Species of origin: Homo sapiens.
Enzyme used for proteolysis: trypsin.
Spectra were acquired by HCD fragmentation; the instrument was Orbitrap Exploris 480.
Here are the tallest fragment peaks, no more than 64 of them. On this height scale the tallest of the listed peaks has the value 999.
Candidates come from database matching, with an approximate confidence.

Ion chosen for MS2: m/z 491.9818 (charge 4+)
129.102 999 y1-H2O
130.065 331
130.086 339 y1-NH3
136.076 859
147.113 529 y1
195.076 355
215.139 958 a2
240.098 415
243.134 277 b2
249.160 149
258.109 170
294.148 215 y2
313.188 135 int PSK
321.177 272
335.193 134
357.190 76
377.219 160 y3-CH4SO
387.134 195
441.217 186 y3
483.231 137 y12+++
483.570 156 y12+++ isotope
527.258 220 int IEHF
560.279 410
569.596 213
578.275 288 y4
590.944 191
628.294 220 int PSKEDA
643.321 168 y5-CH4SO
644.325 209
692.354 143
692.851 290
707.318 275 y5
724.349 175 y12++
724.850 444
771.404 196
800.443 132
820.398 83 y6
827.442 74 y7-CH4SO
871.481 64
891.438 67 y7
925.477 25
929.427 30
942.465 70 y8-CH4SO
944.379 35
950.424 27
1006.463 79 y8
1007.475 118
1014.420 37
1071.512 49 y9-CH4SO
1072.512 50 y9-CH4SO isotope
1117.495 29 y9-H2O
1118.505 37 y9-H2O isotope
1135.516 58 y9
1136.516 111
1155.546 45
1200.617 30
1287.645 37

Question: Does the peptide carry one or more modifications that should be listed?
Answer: Yes, namely oxidation on M4 and oxidation on M15.

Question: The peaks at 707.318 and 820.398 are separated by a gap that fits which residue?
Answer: gap=113.080; residue=leucine or isoleucine (L/I); residue mass=113.084

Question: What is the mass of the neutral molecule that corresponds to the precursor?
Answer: 1963.898 Da, which is the difference m/z − 1.00728 multiplied by 4.

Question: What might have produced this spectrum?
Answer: {"LEQM(ox)PSKEDAIEHFM(ox)K": 0.99}

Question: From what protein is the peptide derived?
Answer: Poly [ADP-ribose] polymerase 1 (PARP1, P09874), residues 601 to 616.

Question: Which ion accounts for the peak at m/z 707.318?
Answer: m/z 707.318 corresponds to y5, i.e. the last 5 residues (EHFMK), charge 1+.